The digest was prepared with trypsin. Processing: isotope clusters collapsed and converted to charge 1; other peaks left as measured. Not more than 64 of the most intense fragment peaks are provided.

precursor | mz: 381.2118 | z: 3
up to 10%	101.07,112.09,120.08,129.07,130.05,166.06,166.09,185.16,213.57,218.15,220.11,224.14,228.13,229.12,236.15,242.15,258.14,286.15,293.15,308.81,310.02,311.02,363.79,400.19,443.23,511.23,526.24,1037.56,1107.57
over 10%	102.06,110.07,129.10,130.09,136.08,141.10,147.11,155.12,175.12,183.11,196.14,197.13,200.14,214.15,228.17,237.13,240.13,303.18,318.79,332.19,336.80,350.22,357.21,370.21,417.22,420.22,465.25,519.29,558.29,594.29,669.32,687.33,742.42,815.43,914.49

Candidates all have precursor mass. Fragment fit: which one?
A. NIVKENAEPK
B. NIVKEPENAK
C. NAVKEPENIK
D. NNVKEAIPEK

B
Matched b and y fragment ions: 6 for A, 8 for B, 1 for C and 2 for D.

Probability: 0.99
Peak labels: imm E at 102.06; y1-H2O at 129.10; y1-NH3 at 130.09; y1 at 147.11; a2 at 200.14; y2 at 218.15; b2 at 228.13; y3 at 332.19; internal VKE at 357.21; y4-H2O at 443.23; y5 at 558.29; y6-H2O at 669.32; y6 at 687.33; y7 at 815.43; y8 at 914.49